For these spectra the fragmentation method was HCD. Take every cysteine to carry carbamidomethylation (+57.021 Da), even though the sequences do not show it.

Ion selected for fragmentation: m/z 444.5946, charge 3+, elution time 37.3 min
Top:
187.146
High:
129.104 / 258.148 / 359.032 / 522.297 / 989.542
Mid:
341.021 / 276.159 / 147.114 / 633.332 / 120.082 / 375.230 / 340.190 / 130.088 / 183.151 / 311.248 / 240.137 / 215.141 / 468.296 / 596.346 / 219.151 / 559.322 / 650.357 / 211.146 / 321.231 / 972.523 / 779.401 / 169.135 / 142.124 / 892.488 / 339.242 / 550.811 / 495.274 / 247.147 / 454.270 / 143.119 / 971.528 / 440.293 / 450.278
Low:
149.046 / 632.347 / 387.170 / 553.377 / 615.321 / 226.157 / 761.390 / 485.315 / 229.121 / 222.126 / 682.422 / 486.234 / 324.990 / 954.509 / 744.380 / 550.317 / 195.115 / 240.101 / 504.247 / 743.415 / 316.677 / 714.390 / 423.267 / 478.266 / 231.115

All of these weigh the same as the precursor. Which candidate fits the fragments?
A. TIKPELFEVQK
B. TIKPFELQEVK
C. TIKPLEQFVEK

Candidate C, TIKPLEQFVEK.

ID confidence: secure
Explained peaks:
mz,ion
120.082,imm(F)
129.104,y1-H2O
130.088,y1-NH3
147.114,y1
183.151,internal PL-CO
187.146,a2
211.146,internal PL
215.141,b2
219.151,internal FV-CO
226.157,internal KP
229.121,internal VE
247.147,internal FV
258.148,y2-H2O
276.159,y2
316.677,y5-H2O^2
339.242,internal IKP
340.190,internal PLE
375.230,y3
423.267,b4-NH3
440.293,b4
495.274,y8^2
504.247,internal EQFV
522.297,y4
550.317,y9-H2O^2
550.811,y9-NH3^2
553.377,b5
559.322,y9^2
615.321,internal PLEQF
632.347,y5-H2O
633.332,y5-NH3
650.357,y5
682.422,b6
714.390,internal PLEQFV
761.390,y6-H2O
779.401,y6
892.488,y7
971.528,y8-H2O
972.523,y8-NH3
989.542,y8